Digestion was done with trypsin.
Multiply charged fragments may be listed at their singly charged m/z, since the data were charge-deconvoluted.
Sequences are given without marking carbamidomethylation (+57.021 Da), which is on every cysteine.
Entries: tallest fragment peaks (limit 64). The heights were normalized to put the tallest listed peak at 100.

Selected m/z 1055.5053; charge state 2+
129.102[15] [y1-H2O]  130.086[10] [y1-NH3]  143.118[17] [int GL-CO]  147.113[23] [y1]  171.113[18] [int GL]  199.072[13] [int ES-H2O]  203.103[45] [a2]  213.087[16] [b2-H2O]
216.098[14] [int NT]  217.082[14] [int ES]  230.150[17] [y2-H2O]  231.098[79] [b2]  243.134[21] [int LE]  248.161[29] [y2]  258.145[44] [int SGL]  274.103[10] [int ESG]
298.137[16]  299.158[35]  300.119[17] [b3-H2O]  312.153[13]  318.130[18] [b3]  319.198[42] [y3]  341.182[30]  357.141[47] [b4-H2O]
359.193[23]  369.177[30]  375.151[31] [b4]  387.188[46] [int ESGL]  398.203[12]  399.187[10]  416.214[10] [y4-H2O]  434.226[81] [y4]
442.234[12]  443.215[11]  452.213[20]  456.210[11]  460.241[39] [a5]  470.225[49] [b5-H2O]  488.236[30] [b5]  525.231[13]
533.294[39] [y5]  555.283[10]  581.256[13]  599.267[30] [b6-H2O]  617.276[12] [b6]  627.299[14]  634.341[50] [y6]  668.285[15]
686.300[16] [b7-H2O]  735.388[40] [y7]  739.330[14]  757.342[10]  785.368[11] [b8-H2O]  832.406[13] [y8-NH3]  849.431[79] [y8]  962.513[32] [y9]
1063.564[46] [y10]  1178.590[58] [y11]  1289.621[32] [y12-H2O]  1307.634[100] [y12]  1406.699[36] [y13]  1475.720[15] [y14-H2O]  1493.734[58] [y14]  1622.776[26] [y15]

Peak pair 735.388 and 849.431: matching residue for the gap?
A difference of 114.043 is observed; it matches asparagine (N), residue mass 114.043.

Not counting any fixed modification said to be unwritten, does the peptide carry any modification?
The answer is no.

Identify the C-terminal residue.
Lysine [K].

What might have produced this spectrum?
TESGLESVEDTINTTVDATK
ID confidence: 0.99
Runners-up: nothing close

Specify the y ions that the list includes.
y1, y2, y3, y4, y5, y6, y7, y8, y9, y10, y11, y12, y13, y14 and y15.

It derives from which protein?
Perilipin-4 isoform X9 (LOC118268825, A0A9R0E3X9, Spodoptera frugiperda), residues 791 to 810.

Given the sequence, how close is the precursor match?
Using the theoretical m/z of 1055.5053, one obtains an error of 0.0 ppm.

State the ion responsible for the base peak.
The peak at m/z 1307.634 is the ion y12, which here means the last 12 residues (EDTINTTVDATK), charge 1+.